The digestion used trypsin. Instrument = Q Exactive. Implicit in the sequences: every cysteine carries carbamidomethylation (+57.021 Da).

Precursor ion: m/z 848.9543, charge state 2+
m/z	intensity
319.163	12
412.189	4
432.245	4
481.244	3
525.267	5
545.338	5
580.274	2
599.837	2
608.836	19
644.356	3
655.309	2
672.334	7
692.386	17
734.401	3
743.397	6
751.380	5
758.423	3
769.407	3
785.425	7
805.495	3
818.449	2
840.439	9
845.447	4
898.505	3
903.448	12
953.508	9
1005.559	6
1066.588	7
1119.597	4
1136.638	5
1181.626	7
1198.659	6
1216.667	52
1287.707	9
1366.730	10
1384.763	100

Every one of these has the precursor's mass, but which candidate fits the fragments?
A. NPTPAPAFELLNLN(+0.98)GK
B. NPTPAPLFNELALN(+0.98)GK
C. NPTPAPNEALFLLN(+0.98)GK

Answer: C
Matched b and y fragment ions: 10 for A, 10 for B and 14 for C.

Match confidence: 95%
Fragment ions: 1384.763 y13; 1216.667 y11; 608.836 y11²⁺; 692.386 y6; 319.163 y3; 1366.730 y13-H2O; 840.439 precursor-NH3²⁺; 1287.707 y12; 1005.559 y9; 1198.659 y11-H2O; 743.397 y14²⁺; 545.338 y5; 525.267 int(PNEAL); 432.245 y4; 1119.597 y10; 734.401 y14-H2O²⁺; 644.356 y12²⁺; 805.495 y7; 481.244 b5; 580.274 int(PAPNEA); 599.837 y11-H2O²⁺